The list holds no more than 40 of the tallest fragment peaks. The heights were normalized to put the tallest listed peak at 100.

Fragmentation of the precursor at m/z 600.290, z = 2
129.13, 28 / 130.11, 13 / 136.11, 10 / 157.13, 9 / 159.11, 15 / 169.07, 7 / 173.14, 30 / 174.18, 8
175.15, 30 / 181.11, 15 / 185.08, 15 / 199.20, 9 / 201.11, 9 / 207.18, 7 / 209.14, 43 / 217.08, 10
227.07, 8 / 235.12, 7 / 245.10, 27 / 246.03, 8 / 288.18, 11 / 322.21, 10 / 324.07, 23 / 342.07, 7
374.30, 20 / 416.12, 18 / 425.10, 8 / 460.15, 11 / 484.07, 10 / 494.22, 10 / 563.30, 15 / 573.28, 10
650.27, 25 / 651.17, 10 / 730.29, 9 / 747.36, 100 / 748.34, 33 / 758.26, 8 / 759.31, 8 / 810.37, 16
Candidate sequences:
* (pyro)-QPDEPSFQIR: 99%
Matched intensity: 54%; Organism: Mus musculus; Precursor neutral mass: 1198.565 Da; Order not fixed by the main ion series: Q1-P2
Labelled peaks: 747.36: y6 | 209.14: b2 | 748.34: y6 isotope | 175.15: y1 | 650.27: y5 | 324.07: b3 | 374.30: y6++ | 416.12: y3 | 563.30: y4 | 181.11: a2 | 288.18: y2 | 651.17: y5 isotope | 157.13: y1-H2O | 425.10: a4

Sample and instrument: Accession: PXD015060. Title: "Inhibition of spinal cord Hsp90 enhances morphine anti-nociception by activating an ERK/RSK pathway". This one is from Mus musculus. The sample: material: spinal cord lysate; extract: SDS-PAGE gel slice, in-gel trypsin digest. Note that the instrument was Orbitrap Fusion Lumos. The fragment scans are low resolution (about ±0.5 m/z).